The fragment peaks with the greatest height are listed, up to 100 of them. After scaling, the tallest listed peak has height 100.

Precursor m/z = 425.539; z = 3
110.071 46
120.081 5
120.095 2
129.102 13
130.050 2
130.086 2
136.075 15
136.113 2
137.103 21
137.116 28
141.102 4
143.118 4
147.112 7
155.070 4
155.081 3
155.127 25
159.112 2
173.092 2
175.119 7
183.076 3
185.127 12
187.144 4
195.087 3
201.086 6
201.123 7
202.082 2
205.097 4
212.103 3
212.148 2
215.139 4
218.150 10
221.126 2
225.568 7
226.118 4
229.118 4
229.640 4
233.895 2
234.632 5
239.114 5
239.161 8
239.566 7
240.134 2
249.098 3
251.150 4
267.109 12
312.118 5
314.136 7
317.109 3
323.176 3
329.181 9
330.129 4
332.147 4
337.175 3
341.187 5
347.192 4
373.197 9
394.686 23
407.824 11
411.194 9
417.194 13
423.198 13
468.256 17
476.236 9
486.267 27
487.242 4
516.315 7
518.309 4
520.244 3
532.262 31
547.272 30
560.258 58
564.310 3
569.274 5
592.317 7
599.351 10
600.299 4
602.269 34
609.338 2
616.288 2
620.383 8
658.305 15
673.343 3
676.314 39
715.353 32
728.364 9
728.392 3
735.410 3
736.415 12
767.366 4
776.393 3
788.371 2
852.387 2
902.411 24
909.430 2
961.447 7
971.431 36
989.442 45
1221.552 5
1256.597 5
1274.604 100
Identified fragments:
y1: 155.127
y3: 373.197
y4: 487.242
y5: 602.269
y6: 715.353
y8: 909.430
y10++: 569.274
b2: 267.109
b4: 423.198
b4++: 212.103
b5: 560.258
b6: 673.343
b6++: 337.175
b7: 788.371
b7++: 394.686
b8: 902.411
b9: 989.442
y1-H2O: 137.116
b2-H2O: 249.098
b9-H2O: 971.431
a2: 239.114
a5: 532.262
a9: 961.447
parent: 1274.604
int. DNS: 317.109
H immonium: 110.071
Match: HEVGHIDNSMK(+8)
Confidence: very high
Also possible: -
PTMs: a heavy SILAC label on K11
Molecular formula: C46[13C]6H83N15[15N]2O18S
Theoretical neutral mass: 1273.5965 Da
Bond coverage: 10 of 10
Protein: Endoplasmic reticulum-Golgi intermediate compartment protein 1 (ERGIC1, Q969X5)
Species: Homo sapiens

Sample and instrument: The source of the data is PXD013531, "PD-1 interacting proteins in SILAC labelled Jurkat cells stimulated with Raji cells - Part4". The sample was sourced from Homo sapiens. The sample: strain: Jurkat T cells with heavy-labelled Raji B cells; material: PD-1-OST affinity-purified complexes from cell lysate; extract: Strep-Tactin affinity purification. enzyme=trypsin. The experiment used Orbitrap Fusion Lumos as its mass spectrometer. Peaks come from MaxQuant's processed lists, in which most multiply charged fragments are given as 1+.